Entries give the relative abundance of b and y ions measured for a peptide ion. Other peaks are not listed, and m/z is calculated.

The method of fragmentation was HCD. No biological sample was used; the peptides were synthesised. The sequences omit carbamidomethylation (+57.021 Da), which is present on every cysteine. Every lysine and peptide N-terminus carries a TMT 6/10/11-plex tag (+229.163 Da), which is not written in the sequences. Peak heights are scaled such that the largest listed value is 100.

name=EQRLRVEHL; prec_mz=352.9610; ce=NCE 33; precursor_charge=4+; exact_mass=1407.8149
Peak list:
132.102 : 26.0 y1; 269.161 : 5.0 y2; 304.857 : 22.0 b5+++;
308.191 : 4.0 y7+++; 322.190 : 12.0 b3++; 327.190 : 2.0 y5++;
337.880 : 8.0 b6+++; 350.877 : 9.0 y8+++; 359.213 : 48.0 b1;
378.732 : 5.0 b4++; 380.894 : 100.0 b7+++; 383.732 : 5.0 y6++;
426.581 : 29.0 b8+++; 456.782 : 10.0 b5++; 487.271 : 4.0 b2;
506.317 : 4.0 b6++; 570.838 : 36.0 b7++

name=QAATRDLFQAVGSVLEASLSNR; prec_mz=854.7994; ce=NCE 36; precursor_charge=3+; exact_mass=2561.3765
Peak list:
120.081 : 34.8 imm F; 175.119 : 26.1 y1; 289.162 : 4.3 y2;
358.229 : 19.6 b1; 376.194 : 8.7 y3; 379.230 : 2.2 b5++;
429.266 : 6.5 b2; 436.743 : 37.0 b6++; 489.278 : 8.7 y4;
493.285 : 8.7 b7++; 500.303 : 8.7 b3; 566.819 : 10.9 b8++;
576.310 : 13.0 y5; 601.351 : 4.3 b4; 630.849 : 56.5 b9++;
647.347 : 41.3 y6; 666.367 : 76.1 b10++; 715.901 : 45.7 b11++;
744.412 : 32.6 b12++; 776.390 : 34.8 y7; 787.928 : 52.2 b13++;
837.462 : 41.3 b14++; 872.479 : 8.7 b6; 889.474 : 47.8 y8;
894.004 : 28.3 b15++; 958.526 : 39.1 b16++; 985.563 : 2.2 b7;
988.542 : 17.4 y9; 994.044 : 15.2 b17++; 1032.048 : 4.3 y19++;
1037.560 : 17.4 b18++; 1067.566 : 10.9 y20++; 1075.574 : 21.7 y10;
1094.102 : 4.3 b19++; 1103.085 : 32.6 y21++; 1132.596 : 100.0 y11;
1137.618 : 4.3 b20++; 1194.640 : 19.6 b21++; 1231.664 : 32.6 y12;
1260.690 : 6.5 b9; 1302.701 : 26.1 y13; 1331.727 : 6.5 b10;
1430.760 : 13.0 y14; 1574.849 : 2.2 b13; 1577.828 : 4.3 y15;
1690.912 : 6.5 y16

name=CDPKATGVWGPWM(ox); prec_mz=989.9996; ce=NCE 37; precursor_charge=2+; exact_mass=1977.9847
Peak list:
166.053 : 5.0 y1; 352.133 : 19.0 y2; 390.201 : 13.0 b1;
449.185 : 33.0 y3; 505.228 : 100.0 b2; 506.207 : 30.0 y4;
566.315 : 8.0 b6++; 594.826 : 37.0 b7++; 644.360 : 56.0 b8++;
692.286 : 5.0 y5; 737.400 : 29.0 b9++; 737.889 : 12.0 y11++;
765.911 : 53.0 b10++; 814.437 : 9.0 b11++; 907.477 : 5.0 b12++;
959.538 : 10.0 b4; 1030.576 : 10.0 b5; 1131.623 : 7.0 b6;
1188.645 : 15.0 b7; 1287.713 : 14.0 b8; 1474.771 : 5.0 y11

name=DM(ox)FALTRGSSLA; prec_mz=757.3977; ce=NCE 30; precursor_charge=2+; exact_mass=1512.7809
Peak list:
203.139 : 15.0 y2; 290.171 : 3.0 y3; 345.197 : 100.0 b1;
434.225 : 3.0 y5; 492.233 : 12.0 b2; 540.789 : 33.0 b7++;
569.300 : 5.0 b8++; 590.326 : 17.0 y6; 612.816 : 6.0 b9++;
639.301 : 13.0 b3; 656.332 : 21.0 b10++; 691.373 : 17.0 y7;
710.338 : 18.0 b4; 712.874 : 46.0 b11++; 804.457 : 12.0 y8;
823.422 : 20.0 b5; 875.495 : 19.0 y9; 924.470 : 9.0 b6;
1022.563 : 17.0 y10; 1169.598 : 12.0 y11; 1224.624 : 3.0 b9

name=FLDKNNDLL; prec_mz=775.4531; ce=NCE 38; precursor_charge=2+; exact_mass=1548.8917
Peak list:
245.186 : 1.0 y2; 377.239 : 18.0 b1; 481.807 : 4.0 b4++;
490.323 : 10.0 b2; 538.829 : 6.0 b5++; 595.850 : 8.0 b6++;
605.350 : 31.0 b3; 653.364 : 100.0 b7++; 709.906 : 10.0 b8++;
945.557 : 10.0 y6; 1060.584 : 5.0 y7; 1173.668 : 5.0 y8

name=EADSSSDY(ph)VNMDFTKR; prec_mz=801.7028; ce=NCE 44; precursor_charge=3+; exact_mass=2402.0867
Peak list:
175.119 : 81.0 y1; 266.692 : 6.0 y2++; 359.213 : 82.0 b1;
390.750 : 56.0 y4++; 430.250 : 29.0 b2; 448.264 : 11.0 y5++;
513.784 : 3.0 y6++; 532.377 : 6.0 y2; 545.277 : 100.0 b3;
570.805 : 8.0 y7++; 632.309 : 29.0 b4; 633.424 : 7.0 y3;
719.341 : 16.0 b5; 780.493 : 24.0 y4; 806.373 : 8.0 b6;
895.520 : 7.0 y5; 921.400 : 73.0 b7; 1140.603 : 8.0 y7;
1164.430 : 7.0 b8

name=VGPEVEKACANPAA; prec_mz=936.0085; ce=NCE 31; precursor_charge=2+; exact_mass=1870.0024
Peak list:
258.145 : 18.0 y3; 329.239 : 33.0 b1; 372.188 : 3.0 y4;
386.260 : 12.0 b2; 599.366 : 8.0 b7++; 612.355 : 9.0 b4;
634.884 : 5.0 b8++; 714.900 : 11.0 b9++; 750.418 : 18.0 b10++;
807.440 : 100.0 b11++; 840.466 : 7.0 b6; 855.966 : 6.0 b12++;
891.485 : 23.0 b13++; 1031.551 : 3.0 y8; 1259.661 : 3.0 y10;
1542.778 : 4.0 y13

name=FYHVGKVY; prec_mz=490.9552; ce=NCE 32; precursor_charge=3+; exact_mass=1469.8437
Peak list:
182.081 : 10.0 y1; 339.184 : 57.0 b3++; 377.239 : 18.0 b1;
388.718 : 7.0 b4++; 397.752 : 2.0 y5++; 417.229 : 10.0 b5++;
466.282 : 3.0 y6++; 540.302 : 100.0 b2; 595.858 : 2.0 b6++;
638.407 : 10.0 y3; 677.361 : 55.0 b3; 695.429 : 99.0 y4;
776.429 : 2.0 b4; 794.497 : 37.0 y5

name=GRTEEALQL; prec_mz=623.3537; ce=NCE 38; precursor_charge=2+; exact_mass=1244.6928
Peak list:
132.102 : 10.0 y1; 260.160 : 15.0 y2; 337.195 : 15.0 b4++;
373.245 : 2.0 y3; 401.716 : 54.0 b5++; 437.235 : 63.0 b6++;
443.293 : 4.0 b2; 493.777 : 69.0 b7++; 557.806 : 100.0 b8++;
673.383 : 3.0 b4; 802.426 : 12.0 b5; 803.415 : 4.0 y7;
873.463 : 18.0 b6; 986.547 : 19.0 b7; 1114.605 : 3.0 b8

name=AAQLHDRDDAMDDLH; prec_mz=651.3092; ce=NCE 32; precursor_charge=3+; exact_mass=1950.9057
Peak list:
156.077 : 73.0 y1; 269.161 : 15.0 y2; 301.207 : 2.0 b1;
372.244 : 1.0 b2; 384.188 : 4.0 y3; 500.303 : 2.0 b3;
544.227 : 3.0 y9++; 568.804 : 5.0 b8++; 613.387 : 3.0 b4;
626.318 : 14.0 b9++; 661.836 : 4.0 b10++; 727.356 : 3.0 b11++;
784.870 : 14.0 b12++; 842.383 : 100.0 b13++; 865.473 : 5.0 b6;
898.925 : 22.0 b14++

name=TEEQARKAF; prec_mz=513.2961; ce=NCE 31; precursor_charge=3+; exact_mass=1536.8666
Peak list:
166.086 : 19.0 y1; 237.123 : 9.0 y2; 331.218 : 8.0 b1;
375.745 : 5.0 y4++; 411.263 : 6.0 y5++; 460.260 : 56.0 b2;
472.754 : 18.0 b6++; 475.293 : 95.0 y6++; 539.814 : 87.0 y7++;
589.303 : 100.0 b3; 594.381 : 46.0 y3; 604.335 : 27.0 y8++;
717.362 : 33.0 b4; 788.399 : 13.0 b5